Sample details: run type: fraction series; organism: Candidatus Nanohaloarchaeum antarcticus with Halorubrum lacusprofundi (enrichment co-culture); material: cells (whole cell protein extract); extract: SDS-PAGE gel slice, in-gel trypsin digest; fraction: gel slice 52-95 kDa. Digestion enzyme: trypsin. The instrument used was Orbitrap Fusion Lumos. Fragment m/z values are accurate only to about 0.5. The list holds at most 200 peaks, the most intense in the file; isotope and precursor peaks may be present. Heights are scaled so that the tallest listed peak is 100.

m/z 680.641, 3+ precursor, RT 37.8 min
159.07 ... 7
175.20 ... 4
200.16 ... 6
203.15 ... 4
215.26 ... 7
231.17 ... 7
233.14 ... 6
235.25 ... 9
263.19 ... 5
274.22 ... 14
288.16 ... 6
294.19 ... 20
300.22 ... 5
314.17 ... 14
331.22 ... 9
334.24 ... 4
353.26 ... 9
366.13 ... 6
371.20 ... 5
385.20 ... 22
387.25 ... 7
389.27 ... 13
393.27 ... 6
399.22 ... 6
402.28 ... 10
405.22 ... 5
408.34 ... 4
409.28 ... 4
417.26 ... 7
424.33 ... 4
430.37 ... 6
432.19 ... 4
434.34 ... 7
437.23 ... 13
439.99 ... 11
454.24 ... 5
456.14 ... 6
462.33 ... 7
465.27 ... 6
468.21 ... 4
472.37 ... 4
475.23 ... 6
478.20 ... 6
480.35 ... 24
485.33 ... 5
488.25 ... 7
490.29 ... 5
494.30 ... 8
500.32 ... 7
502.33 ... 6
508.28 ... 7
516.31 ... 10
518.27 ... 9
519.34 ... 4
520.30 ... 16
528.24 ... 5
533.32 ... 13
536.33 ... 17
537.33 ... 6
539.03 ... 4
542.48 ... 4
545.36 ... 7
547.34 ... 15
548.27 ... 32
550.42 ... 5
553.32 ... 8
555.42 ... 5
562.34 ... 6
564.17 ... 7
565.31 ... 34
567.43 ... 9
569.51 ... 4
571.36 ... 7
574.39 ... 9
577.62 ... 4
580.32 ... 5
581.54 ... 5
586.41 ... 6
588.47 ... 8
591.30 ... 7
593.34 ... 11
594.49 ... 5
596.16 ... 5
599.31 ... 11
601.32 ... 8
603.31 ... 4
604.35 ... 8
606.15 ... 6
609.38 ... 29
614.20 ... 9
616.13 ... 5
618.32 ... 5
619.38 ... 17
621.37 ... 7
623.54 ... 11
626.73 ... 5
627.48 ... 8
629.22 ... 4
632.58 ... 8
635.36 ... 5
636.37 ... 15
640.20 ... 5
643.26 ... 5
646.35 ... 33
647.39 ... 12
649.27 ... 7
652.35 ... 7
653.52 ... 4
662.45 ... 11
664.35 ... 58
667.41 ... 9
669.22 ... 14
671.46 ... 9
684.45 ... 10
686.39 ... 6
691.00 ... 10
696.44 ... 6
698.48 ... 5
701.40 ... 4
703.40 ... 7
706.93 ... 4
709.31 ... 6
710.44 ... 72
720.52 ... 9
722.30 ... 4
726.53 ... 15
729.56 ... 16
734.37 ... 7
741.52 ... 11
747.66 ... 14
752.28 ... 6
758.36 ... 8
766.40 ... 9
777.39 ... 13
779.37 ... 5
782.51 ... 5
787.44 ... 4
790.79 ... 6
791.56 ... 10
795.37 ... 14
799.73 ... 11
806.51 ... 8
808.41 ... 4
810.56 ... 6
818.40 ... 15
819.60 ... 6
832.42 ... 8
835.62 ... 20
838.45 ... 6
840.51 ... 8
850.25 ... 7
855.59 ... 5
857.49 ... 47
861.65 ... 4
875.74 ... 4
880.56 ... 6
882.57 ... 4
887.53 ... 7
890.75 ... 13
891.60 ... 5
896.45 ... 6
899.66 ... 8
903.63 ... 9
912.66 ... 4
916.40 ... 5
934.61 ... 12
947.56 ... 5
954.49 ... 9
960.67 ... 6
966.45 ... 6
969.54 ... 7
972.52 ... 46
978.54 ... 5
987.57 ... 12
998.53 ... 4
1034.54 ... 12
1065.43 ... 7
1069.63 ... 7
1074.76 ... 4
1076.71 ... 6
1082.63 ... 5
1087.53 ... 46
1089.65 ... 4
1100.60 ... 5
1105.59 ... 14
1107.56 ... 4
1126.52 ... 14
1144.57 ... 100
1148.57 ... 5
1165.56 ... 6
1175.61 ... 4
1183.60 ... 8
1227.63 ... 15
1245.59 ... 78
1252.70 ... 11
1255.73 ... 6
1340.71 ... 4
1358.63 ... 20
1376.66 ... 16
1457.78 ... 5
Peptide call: QAMAYVMTGDDFTESVFK [0.99]
Modified residues: none; Theoretical neutral mass: 2038.9016 Da; Intensity explained: 42%; Cleavages seen: 15 of 17; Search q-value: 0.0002; Order taken from the database: Q1-A2, F17-K18
What each peak is: 294.19 is y(2); 393.27 is y(3); 480.35 is y(4); 609.38 is y(5); 710.44 is y(6); 857.49 is y(7); 972.52 is y(8); 1087.53 is y(9); 1144.57 is y(10); 1245.59 is y(11); 623.54 is y(11)^2; 1376.66 is y(12); 200.16 is b(2); 331.22 is b(3); 402.28 is b(4); 565.31 is b(5); 664.35 is b(6); 795.37 is b(7); 896.45 is b(8); 1183.60 is b(11); 462.33 is y(4)-H2O; 840.51 is y(7)-NH3; 954.49 is y(8)-H2O; 1126.52 is y(10)-H2O; 1227.63 is y(11)-H2O; 1358.63 is y(12)-H2O; 729.56 is y(13)-H2O^2; 314.17 is b(3)-NH3; 385.20 is b(4)-NH3; 548.27 is b(5)-NH3; 646.35 is b(6)-H2O; 777.39 is b(7)-H2O; 636.37 is a(6); 647.39 is b(6)-H2O M+1